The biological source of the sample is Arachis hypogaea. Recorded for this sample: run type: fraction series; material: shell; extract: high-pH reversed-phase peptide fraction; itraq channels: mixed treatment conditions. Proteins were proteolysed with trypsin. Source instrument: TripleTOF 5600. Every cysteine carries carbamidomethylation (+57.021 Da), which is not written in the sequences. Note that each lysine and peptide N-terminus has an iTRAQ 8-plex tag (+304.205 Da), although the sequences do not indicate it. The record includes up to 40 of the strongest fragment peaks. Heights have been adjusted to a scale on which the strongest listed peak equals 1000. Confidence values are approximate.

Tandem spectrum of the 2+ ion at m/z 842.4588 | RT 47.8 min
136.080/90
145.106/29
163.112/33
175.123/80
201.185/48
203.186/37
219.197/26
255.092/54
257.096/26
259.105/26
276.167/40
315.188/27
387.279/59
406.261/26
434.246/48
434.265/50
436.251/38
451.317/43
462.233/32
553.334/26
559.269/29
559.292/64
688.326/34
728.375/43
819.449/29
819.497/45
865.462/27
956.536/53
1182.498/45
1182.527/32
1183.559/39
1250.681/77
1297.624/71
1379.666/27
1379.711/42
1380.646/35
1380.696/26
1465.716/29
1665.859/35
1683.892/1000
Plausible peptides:
1. EFFHGLFDLVR: good
Formula: C74[13C]7H118N19[15N]O19
Monoisotopic mass: 1682.9087 Da
Intensity explained: 10%
Backbone bonds with an ion: 4 of 10
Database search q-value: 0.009
Matched peaks: 1250.68 [y10+], 387.28 [y3+], 956.54 [y8+], 865.46 [b4+], 406.26 [a1+], 553.33 [a2+]